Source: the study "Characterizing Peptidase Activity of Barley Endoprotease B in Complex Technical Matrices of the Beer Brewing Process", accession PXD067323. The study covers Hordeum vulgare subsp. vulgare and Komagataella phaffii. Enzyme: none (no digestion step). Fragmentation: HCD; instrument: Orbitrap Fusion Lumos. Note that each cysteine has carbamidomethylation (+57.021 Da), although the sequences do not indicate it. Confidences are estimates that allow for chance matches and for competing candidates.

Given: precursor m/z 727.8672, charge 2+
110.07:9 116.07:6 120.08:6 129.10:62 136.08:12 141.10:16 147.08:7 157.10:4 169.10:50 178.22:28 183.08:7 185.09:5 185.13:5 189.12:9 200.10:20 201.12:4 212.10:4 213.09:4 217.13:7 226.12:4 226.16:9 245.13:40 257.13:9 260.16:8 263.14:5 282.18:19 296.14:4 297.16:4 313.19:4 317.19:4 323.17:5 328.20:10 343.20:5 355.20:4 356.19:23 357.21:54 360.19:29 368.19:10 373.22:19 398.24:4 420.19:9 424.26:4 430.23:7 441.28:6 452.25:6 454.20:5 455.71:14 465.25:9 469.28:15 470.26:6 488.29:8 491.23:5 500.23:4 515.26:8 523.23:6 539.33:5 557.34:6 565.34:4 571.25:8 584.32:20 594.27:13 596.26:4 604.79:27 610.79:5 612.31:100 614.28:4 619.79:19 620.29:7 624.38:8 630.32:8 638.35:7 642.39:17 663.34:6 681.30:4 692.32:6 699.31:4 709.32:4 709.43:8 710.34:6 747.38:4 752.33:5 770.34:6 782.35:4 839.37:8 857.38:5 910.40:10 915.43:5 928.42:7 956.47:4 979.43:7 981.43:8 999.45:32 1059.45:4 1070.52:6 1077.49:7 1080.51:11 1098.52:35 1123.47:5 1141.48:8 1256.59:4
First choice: GHTSASASASAAVPALG
Reliability: 99%
Modifications: none
Error: +2.6 ppm
Share of listed intensity explained: 25%
Bonds covered: 10 of 16
Neutral mass: 1453.720 Da
Stretches of unproven order: G1-T3, S4-A5, S6-S8, L16-G17
Peak identities: 110.07 imm(H); 189.12 y2; 260.16 y3; 282.18 int. PAL; 296.14 b3; 357.21 y4; 420.19 b10-H2O²⁺; 454.20 b5; 455.71 b11-H2O²⁺; 491.23 b12-H2O²⁺; 500.23 b12²⁺; 523.23 b6-H2O; 681.30 b8-H2O; 699.31 b8; 752.33 b9-H2O; 770.34 b9; 839.37 b10-H2O; 857.38 b10; 910.40 b11-H2O; 928.42 b11; 981.43 b12-H2O; 999.45 b12; 1080.51 b13-H2O; 1098.52 b13